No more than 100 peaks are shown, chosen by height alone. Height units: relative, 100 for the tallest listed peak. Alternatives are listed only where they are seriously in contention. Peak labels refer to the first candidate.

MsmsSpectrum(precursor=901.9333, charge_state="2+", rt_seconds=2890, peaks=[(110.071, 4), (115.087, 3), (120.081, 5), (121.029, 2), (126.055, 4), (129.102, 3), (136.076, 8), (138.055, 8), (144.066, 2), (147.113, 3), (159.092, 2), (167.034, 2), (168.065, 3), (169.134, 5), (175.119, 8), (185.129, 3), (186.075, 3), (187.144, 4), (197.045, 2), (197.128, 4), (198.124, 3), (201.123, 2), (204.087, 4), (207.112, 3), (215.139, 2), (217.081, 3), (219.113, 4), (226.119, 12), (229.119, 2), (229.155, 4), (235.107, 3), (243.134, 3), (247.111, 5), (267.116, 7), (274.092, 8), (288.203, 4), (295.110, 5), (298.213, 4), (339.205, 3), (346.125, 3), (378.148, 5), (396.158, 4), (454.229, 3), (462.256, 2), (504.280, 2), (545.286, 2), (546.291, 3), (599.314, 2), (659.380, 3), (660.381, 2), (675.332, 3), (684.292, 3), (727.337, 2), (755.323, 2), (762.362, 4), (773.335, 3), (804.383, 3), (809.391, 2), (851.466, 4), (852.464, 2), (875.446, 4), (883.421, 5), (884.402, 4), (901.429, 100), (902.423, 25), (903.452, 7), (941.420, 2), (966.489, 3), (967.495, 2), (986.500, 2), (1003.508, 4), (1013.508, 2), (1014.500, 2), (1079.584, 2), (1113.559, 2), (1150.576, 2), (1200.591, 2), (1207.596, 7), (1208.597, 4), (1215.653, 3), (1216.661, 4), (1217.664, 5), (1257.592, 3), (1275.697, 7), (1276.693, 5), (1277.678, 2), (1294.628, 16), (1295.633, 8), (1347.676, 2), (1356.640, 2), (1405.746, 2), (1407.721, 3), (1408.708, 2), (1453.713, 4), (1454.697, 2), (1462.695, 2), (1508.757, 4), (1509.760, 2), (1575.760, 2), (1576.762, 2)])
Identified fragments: 175.119 -> y1 +R, 504.280 -> y4 +TID, 762.362 -> y6 +EE, 875.446 -> y7 +I, 1003.508 -> y8 +Q, 1150.576 -> y9 +F, 1207.596 -> y10 +G, 1294.628 -> y11 +S, 1407.721 -> y12 +I, 1508.757 -> y13 +T, 295.110 -> b2 +YM, 396.158 -> b3 +T, 378.148 -> b3-H2O, 267.116 -> a2, 120.081 -> Imm-F, 136.076 -> Imm-Y, 1208.597 -> y10 isotope, 1295.633 -> y11 isotope, 1509.760 -> y13 isotope
Assignment: YMTISGFQIEETIDR
Conf.: 99%
Not ruled out: none in contention
Modifications: none; Elemental formula: C79H123N19O27S; Monoisotopic mass: 1801.8557 Da; Mass error: -2.0 ppm; Matched intensity: 21%; Backbone bonds with an ion: 10 of 14; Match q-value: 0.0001; Protein: Annexin A5 (ANXA5, P08758); Position in protein: 213-227; Organism: Homo sapiens

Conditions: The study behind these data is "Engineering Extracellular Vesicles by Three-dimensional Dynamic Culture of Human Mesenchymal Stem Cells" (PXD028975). The sample originates from Homo sapiens. Experimental condition: strain: primary bone marrow mesenchymal stem cells; material: extracellular vesicles from conditioned medium; treatment: 3D dynamic aggregate culture; medium: alpha-MEM with 10% EV-depleted fetal bovine serum; extract: PEG precipitation, S-trap digest, high pH reversed-phase fractionation. Peptides were generated by digestion with trypsin. Measured on Q Exactive HF.